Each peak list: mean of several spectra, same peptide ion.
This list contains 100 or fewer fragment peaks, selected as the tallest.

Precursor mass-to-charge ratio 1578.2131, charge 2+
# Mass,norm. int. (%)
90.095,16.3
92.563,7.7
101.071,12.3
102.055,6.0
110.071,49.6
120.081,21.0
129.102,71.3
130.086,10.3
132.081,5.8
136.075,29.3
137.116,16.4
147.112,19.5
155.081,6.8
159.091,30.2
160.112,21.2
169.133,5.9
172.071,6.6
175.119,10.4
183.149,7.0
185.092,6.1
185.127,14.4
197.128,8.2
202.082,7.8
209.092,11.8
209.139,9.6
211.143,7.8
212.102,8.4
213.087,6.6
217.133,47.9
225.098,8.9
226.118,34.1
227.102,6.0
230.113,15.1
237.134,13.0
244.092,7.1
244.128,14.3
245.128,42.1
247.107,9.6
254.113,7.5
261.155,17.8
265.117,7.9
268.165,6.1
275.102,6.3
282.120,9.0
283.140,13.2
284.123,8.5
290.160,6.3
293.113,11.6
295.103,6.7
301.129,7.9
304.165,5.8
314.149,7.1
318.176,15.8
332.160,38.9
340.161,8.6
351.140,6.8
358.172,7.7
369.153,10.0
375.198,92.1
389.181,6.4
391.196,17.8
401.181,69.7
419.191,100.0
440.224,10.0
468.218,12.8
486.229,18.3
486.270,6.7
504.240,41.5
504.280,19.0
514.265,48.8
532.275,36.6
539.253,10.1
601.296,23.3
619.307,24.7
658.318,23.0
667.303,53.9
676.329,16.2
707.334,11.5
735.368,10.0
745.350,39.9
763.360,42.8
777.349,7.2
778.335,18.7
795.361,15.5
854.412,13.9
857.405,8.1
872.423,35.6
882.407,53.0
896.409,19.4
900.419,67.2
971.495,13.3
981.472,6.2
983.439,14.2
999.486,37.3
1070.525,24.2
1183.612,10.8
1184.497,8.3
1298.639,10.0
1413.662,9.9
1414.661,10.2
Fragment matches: 147.11 is y1 +K; 261.16 is y2 +N; 318.18 is y3 +G; 375.20 is y4 +G; 504.24 is y5 +E; 667.30 is y6 +Y; 795.36 is y7 +Q; 896.41 is y8 +T; 983.44 is y9 +S; 129.10 is y1-H2O; 130.09 is y1-NH3; 244.13 is y2-NH3; 358.17 is y4-NH3; 486.23 is y5-H2O; 777.35 is y7-H2O; 778.34 is y7-NH3; 244.09 is int. EGG; 101.07 is immonium Q; 102.06 is immonium E; 110.07 is immonium H; 120.08 is immonium F; 136.08 is immonium Y; 159.09 is immonium W
Best hit: FGSSISGSH[+42.0106]VAIDDIEGAWNSSTQYEGGNK, probability 90%
Explained intensity: 30% | Backbone bonds with an ion: 9 of 29 | Protein: Glutamine synthetase (glnA, P0A9C5) | Position in protein: 141-170 | Taxon: Escherichia coli | Order taken from the database: F1-S21

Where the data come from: Material from Escherichia coli was analysed. Peptide fragmentation: HCD.